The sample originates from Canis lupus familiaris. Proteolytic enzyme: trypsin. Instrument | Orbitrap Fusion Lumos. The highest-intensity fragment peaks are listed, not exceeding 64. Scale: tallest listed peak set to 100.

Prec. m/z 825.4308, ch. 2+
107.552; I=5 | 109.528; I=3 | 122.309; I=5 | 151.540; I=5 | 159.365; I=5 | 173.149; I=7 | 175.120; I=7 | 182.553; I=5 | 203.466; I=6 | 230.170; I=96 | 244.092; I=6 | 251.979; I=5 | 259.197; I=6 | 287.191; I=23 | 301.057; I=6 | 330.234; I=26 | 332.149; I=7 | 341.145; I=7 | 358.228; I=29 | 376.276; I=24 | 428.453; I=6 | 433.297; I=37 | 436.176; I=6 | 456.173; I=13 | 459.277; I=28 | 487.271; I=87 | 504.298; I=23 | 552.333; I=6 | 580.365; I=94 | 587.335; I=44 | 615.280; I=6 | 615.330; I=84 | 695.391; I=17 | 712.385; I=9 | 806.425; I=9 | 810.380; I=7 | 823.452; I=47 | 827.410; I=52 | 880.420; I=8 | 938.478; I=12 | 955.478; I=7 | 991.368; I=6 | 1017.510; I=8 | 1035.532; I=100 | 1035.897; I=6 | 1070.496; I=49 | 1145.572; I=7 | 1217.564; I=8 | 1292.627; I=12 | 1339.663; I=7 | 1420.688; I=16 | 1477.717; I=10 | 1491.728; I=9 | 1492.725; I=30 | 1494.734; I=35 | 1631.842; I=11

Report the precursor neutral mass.
Taking the proton mass 1.00728 off the m/z and then multiplying by 2 gives 1648.847 Da.

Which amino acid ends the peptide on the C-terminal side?
Lysine [K].

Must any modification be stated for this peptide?
Yes, it is modified: a TMT 6/10/11-plex tag on the N-terminus and a TMT 6/10/11-plex tag on K11.

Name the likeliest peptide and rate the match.
(tmt)-GAEQPDQDFGK(tmt) 99%

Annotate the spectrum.
y1 376.276; y2 433.297; y3 580.365; y4 695.391; y5 823.452; y6 938.478; y7 1035.532; y9 1292.627; b1 287.191; b2 358.228; b3 487.271; b4 615.330; b5 712.385; b6 827.410; b8 1070.496; b9 1217.564; y5-NH3 806.425; y8-H2O 1145.572; b6-NH3 810.380; a1 259.197; a2 330.234; a3 459.277; a4 587.335; internal DQ 244.092; internal QPD 341.145; internal PDQD 456.173; tag ion 230.170